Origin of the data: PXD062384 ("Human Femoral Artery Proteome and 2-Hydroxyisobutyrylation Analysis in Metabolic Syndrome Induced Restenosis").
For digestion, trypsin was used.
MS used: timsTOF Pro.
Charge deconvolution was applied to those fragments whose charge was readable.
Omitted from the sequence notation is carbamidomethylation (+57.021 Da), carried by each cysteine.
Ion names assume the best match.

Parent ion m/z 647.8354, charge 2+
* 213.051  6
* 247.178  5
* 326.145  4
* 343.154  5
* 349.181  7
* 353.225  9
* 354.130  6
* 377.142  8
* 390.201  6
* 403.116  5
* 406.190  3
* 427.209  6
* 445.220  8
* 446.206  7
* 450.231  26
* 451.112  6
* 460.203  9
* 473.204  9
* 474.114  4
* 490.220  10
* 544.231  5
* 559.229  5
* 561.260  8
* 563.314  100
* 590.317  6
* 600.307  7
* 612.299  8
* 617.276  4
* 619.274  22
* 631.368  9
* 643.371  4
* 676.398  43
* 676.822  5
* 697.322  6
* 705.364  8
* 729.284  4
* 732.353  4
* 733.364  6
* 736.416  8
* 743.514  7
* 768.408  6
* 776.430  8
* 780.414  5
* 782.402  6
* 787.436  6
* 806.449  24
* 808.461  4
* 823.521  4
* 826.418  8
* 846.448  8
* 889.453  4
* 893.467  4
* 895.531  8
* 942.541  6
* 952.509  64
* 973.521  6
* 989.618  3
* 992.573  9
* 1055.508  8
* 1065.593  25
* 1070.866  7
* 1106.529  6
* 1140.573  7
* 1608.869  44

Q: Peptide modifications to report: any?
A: No reportable modification.

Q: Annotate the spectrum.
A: 213.051 [b2-NH3], 349.181 [y3], 390.201 [internal LFE], 450.231 [y4], 473.204 [b4-NH3], 490.220 [b4], 563.314 [y5], 590.317 [y10^2+], 619.274 [b5], 676.398 [y6], 732.353 [b6], 787.436 [y7-H2O], 952.509 [y8], 1065.593 [y9]

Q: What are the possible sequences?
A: DNLFEIITSSR (high, 99%)